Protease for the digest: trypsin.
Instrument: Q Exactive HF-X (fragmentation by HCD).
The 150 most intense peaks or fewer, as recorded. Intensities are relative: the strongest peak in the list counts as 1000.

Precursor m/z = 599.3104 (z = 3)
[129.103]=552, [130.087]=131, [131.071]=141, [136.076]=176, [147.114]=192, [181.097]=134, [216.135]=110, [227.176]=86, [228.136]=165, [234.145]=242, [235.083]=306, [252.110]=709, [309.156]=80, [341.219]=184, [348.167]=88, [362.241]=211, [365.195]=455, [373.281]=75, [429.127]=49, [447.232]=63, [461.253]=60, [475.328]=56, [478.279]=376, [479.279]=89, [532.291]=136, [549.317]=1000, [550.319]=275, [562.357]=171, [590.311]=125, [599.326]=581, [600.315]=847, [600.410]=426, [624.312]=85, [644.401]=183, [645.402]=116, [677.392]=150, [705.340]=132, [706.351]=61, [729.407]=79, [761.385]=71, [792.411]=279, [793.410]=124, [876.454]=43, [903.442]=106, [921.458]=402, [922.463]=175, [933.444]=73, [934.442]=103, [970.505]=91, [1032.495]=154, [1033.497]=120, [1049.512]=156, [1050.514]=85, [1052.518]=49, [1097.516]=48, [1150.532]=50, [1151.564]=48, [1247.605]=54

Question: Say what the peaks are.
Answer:
147.114 y1
234.145 y2
362.241 y3
475.328 y4
562.357 y5
677.392 y6
792.411 y7
921.458 y8
1049.512 y9
1247.605 y11
624.312 y11++
252.110 b2
365.195 b3
478.279 b4
549.317 b5
129.103 y1-H2O
130.087 y1-NH3
216.135 y2-H2O
903.442 y8-H2O
1032.495 y9-NH3
235.083 b2-NH3
348.167 b3-NH3
461.253 b4-NH3
532.291 b5-NH3
729.407 b7-H2O
227.176 internal IL
479.279 b4 13C
550.319 b5 13C
793.410 y7 13C
922.463 y8 13C
1033.497 y9-NH3 13C
1050.514 y9 13C

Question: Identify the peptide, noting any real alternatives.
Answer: NHILAPTQEDDSIKSK
Match confidence: very high, 99%